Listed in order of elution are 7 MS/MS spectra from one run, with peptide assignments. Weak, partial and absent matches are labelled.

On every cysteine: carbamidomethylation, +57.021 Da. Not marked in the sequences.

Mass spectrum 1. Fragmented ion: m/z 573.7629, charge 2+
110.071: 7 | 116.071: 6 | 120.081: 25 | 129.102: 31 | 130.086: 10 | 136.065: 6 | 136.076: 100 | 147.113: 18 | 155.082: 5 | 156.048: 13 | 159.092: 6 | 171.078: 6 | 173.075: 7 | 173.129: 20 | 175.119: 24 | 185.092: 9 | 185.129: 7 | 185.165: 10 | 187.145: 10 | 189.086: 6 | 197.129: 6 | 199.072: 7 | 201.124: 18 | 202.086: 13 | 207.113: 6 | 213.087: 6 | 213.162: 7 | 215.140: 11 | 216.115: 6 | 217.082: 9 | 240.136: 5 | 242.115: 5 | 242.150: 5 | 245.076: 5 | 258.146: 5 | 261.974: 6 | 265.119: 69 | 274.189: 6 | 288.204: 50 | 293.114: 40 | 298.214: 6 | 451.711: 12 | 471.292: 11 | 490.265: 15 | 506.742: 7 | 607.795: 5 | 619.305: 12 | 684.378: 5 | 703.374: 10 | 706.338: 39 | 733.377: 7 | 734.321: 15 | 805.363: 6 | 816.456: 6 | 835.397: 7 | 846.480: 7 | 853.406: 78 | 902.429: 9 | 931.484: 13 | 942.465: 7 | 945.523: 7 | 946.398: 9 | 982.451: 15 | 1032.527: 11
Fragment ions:
- 175.119: y(1)
- 288.204: y(2)
- 490.265: y(4)
- 619.305: y(5)
- 706.338: y(6)
- 853.406: y(7)
- 982.451: y(8)
- 293.114: b(2)
- 835.397: y(7)-H2O
- 265.119: a(2)
- 189.086: int(SE-CO)
- 199.072: int(SE-H2O)
- 217.082: int(SE)
- 120.081: immonium F
- 136.076: immonium Y
Plausible peptides:
- YEFSESDLR selected as M+1	almost certain, 99%

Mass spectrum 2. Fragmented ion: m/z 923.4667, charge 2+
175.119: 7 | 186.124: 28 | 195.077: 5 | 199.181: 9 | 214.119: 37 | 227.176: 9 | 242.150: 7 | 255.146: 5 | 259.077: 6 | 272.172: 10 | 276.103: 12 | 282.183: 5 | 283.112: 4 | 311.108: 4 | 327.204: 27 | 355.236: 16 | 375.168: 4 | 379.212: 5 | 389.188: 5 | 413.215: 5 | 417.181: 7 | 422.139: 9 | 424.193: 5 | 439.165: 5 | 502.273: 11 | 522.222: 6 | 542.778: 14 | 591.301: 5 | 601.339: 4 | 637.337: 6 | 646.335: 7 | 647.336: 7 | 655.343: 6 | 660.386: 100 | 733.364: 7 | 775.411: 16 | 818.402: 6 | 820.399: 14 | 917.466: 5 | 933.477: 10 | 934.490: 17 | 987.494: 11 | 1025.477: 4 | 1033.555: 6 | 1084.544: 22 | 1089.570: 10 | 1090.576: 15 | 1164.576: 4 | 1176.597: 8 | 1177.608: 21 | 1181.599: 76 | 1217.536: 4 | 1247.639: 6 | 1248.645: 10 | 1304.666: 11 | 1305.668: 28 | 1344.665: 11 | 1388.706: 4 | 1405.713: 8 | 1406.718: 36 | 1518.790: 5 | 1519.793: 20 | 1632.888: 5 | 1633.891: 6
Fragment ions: nothing assigned
Plausible peptides: unassigned

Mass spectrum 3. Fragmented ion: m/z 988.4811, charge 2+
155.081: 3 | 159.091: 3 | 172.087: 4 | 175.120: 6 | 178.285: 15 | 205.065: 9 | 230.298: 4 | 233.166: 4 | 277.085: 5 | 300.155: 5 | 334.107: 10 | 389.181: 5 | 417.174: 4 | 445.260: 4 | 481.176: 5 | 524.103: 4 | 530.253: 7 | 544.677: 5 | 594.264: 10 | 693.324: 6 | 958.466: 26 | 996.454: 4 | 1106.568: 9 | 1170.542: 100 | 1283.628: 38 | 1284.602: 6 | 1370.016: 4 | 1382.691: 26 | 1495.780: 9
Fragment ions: nothing assigned
Plausible peptides: no peptide assigned

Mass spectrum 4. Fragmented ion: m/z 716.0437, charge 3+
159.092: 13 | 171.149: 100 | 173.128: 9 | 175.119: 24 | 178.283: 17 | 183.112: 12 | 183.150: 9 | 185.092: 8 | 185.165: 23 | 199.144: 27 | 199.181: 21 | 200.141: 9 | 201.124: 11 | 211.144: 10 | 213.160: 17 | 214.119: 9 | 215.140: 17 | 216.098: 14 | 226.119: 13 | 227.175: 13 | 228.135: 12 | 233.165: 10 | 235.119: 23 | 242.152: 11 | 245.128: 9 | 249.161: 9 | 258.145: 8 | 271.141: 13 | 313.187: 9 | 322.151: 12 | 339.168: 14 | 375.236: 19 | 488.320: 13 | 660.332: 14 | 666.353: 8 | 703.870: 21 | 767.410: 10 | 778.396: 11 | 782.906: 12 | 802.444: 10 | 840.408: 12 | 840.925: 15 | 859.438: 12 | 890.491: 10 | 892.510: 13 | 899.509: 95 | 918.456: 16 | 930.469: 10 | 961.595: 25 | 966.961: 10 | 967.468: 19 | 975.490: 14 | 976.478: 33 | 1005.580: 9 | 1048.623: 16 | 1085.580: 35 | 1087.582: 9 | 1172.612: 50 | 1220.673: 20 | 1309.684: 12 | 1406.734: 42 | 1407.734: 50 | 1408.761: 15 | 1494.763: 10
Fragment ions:
- 175.119: y(1)
- 375.236: y(3)
- 488.320: y(4)
- 899.509: y(7)
- 1085.580: y(8)
- 199.144: b(2)
- 313.187: b(3)
- 171.149: a(2)
- 271.141: int(VNG)
- 159.092: immonium W
Plausible peptides:
- VVNGENAAPHAWPWQISLR selected as M+1	highly likely, 90%

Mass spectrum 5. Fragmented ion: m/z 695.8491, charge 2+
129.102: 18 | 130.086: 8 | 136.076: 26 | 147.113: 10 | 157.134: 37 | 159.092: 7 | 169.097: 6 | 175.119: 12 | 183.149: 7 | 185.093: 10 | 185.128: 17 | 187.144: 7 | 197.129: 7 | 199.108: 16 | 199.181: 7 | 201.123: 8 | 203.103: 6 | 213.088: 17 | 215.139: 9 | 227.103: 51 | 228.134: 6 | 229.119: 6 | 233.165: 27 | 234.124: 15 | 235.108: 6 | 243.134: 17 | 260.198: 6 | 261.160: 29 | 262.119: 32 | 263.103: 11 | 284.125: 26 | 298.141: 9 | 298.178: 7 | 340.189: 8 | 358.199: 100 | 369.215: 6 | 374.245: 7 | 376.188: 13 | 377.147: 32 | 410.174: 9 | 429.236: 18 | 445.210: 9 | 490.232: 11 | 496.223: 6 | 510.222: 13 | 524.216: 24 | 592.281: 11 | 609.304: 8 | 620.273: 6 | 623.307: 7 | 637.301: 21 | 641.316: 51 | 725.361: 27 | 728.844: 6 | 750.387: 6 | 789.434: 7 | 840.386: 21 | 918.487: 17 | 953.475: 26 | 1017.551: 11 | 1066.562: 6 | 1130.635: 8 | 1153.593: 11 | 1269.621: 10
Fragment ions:
- 358.199: y(3)
- 429.236: y(4)
- 641.316: y(6)
- 262.119: b(2)
- 377.147: b(3)
- 524.216: b(4)
- 637.301: b(5)
- 750.387: b(6)
- 243.134: y(2)-H2O
- 340.189: y(3)-H2O
- 623.307: y(6)-H2O
- 620.273: b(5)-NH3
- 234.124: a(2)
- 496.223: a(4)
- 609.304: a(5)
- 284.125: int(PDA)
- 298.141: int(APE)
- 374.245: int(FLI)
- 376.188: int(DFL)
- 410.174: int(FDF)
- 510.222: int(PDAPE)
Plausible peptides:
- NFDFLIPDAPEL	almost certain, 99%

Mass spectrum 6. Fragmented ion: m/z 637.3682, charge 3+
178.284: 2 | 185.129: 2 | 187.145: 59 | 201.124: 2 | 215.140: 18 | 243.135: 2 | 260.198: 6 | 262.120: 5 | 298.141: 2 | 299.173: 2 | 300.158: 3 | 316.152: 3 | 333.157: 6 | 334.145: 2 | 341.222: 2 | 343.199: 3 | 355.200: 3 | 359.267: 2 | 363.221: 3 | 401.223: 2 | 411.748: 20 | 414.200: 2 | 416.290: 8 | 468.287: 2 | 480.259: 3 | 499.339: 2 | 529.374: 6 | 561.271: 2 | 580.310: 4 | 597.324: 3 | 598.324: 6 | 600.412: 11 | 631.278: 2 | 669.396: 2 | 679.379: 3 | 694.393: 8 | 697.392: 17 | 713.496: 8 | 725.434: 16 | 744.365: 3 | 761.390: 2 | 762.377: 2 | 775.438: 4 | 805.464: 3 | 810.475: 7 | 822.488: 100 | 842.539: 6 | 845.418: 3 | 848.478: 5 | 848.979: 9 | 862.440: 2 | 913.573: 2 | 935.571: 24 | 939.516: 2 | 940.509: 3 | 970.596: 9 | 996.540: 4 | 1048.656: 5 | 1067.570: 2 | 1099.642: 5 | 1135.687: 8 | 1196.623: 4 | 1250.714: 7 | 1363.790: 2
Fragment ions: nothing assigned
Plausible peptides: no confident match

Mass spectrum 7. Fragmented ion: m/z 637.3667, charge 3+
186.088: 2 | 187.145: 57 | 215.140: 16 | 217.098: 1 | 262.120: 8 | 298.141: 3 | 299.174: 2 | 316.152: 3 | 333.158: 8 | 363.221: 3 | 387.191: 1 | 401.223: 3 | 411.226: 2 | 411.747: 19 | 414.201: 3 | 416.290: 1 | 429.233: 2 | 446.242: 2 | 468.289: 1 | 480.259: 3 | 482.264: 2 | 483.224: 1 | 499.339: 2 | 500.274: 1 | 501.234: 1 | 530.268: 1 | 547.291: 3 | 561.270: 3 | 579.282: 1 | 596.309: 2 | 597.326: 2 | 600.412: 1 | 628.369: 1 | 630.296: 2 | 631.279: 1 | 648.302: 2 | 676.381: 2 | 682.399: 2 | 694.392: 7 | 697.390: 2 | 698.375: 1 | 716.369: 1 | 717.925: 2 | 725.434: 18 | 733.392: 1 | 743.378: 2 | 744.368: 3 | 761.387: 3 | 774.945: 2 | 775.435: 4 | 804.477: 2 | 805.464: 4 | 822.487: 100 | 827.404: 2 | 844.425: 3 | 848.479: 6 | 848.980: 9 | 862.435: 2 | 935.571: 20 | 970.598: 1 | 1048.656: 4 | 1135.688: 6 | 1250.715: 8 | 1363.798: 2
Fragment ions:
- 1135.688: y(10)
- 1250.715: y(11)
- 1363.798: y(12)
- 682.399: y(12)++
- 717.925: y(13)++
- 774.945: y(14)++
- 848.479: y(15)++
- 215.140: b(2)
- 547.291: b(5)
- 530.268: b(5)-NH3
- 187.145: a(2)
- 299.174: int(NAL)
- 333.158: int(FNA)
- 414.201: int(NALD)
- 446.242: int(LFNA)
- 848.980: y(15)++ isotope
Plausible peptides:
- TLFNALDAILPPER(+14.02)PTK	less likely, 20%
- TLFNALDAILPPE(+14.02)RPTK	less likely, 15%

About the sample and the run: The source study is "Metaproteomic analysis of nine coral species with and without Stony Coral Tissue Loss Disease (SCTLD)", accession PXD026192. Coral skeleton with tissue was lysed in 5% SDS by brushing and tip sonication, then reduced (DTT), alkylated (CAA) and trypsin-digested on micro S-traps; label-free bottom-up LC-MS/MS on an Orbitrap Fusion Lumos. Sample conditions: organism: Colpophyllia natans; material: coral nubbin (tissue with skeleton). Proteolysis was carried out with trypsin. The instrument in this experiment was Orbitrap Fusion Lumos.